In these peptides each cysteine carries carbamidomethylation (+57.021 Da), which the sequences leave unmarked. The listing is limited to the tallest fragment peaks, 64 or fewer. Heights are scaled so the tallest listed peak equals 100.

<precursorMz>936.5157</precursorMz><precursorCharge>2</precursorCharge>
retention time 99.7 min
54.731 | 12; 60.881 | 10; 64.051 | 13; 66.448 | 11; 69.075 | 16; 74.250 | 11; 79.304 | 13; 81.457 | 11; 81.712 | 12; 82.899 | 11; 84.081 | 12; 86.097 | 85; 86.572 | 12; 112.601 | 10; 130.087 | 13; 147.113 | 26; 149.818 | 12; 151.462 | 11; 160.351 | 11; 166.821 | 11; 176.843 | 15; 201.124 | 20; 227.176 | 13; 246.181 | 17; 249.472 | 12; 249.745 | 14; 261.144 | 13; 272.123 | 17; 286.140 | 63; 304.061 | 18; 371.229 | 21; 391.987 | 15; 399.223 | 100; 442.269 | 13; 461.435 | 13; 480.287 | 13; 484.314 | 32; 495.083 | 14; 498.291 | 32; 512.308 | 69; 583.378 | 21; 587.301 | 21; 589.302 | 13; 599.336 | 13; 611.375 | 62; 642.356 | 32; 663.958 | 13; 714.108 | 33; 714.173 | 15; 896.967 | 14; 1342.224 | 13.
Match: GDLILVSGASGFIASHTVK
Assignment confidence: 90%
Next best: -
Modified residues: none
Elemental formula: C84H138N22O26
Theoretical neutral mass: 1871.0153 Da
Explained intensity: 53%
Cleavages seen: 7 of 18
Protein: D-lactaldehyde dehydrogenase (CNAG_02182, J9VN11)
Position in protein: 7-25
Species: Cryptococcus neoformans
Precursor neutral mass: 1871.017 Da
Identified fragments: 84.081 Imm-K-NH3, 86.097 Imm-L/I, 130.087 y1-NH3, 147.113 y1, 201.124 internal TV, 227.176 internal LI, 246.181 y2, 286.140 b3, 371.229 a4, 399.223 b4, 484.314 a5, 512.308 b5, 583.378 a6, 611.375 b6, 642.356 y6

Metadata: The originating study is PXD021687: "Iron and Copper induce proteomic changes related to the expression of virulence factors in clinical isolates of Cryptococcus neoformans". The sample originates from Cryptococcus neoformans VNI. The sample: strain: clinical isolate 2807 (VNI); material: cytoplasmic protein extract of yeast cells; medium: minimal medium. Digestion enzyme: trypsin. The mass spectrometer was Q Exactive HF.